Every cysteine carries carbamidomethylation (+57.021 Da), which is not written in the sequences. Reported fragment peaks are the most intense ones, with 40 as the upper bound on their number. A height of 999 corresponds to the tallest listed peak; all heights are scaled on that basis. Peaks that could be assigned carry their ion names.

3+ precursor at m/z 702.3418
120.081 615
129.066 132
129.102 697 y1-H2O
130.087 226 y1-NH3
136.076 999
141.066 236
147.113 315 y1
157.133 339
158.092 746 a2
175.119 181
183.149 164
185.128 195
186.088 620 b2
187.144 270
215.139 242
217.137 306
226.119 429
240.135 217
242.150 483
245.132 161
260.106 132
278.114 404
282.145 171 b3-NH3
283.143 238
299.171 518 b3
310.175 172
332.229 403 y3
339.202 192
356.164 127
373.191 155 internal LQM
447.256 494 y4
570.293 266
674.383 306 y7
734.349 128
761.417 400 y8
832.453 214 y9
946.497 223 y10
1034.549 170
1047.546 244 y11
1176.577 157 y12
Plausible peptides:
1. NALQMLEEETNASGGIN[Deamidated]GKK - near certain, 99%
Mass error: -3.4 ppm | Bond coverage: 11 of 19 | Measured neutral mass: 2104.004 Da | Order not shown by the fragments: N1-A2, Q4-E8, G14-I16, G18-K19

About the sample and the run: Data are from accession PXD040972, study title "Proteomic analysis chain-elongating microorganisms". Conditions of this sample: organism: Clostridium kluyveri-dominated enrichment culture; material: cell pellet; medium: mineral medium. Cleavage enzyme: trypsin. How were the spectra acquired? On Q Exactive, using HCD.